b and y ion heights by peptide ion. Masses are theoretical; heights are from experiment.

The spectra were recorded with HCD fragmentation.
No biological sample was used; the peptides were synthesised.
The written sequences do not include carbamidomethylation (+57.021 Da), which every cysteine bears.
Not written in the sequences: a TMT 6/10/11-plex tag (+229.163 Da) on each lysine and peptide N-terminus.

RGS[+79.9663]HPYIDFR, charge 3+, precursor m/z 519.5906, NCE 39
175.119	13	y1
193.639	2	b1²⁺
222.150	4	b2²⁺
322.187	100	y2
386.271	3	b1
405.711	5	y6²⁺
437.214	3	y3
443.293	3	b2
504.237	1	b6²⁺
550.298	8	y4
618.292	1	b8²⁺
713.362	11	y5
810.414	12	y6
947.473	1	y7

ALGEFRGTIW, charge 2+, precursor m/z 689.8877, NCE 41
205.097	26	y1
301.207	76	b1
318.181	10	y2
414.291	39	b2
419.229	3	y3
452.266	16	b6²⁺
471.313	33	b3
480.777	4	b7²⁺
531.301	12	b8²⁺
587.843	4	b9²⁺
600.355	100	b4
632.352	5	y5
747.424	25	b5
779.420	34	y6
908.462	2	y7
965.484	11	y8
1061.594	2	b8
1078.568	12	y9

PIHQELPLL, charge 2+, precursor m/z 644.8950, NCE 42
132.102	2	y1
245.186	21	y2
327.223	3	b1
342.239	20	y3
353.216	100	b4²⁺
417.737	97	b5²⁺
440.307	78	b2
455.323	1	y4
474.279	11	b6²⁺
522.806	2	b7²⁺
577.366	88	b3
705.424	26	b4
834.467	35	b5
947.551	5	b6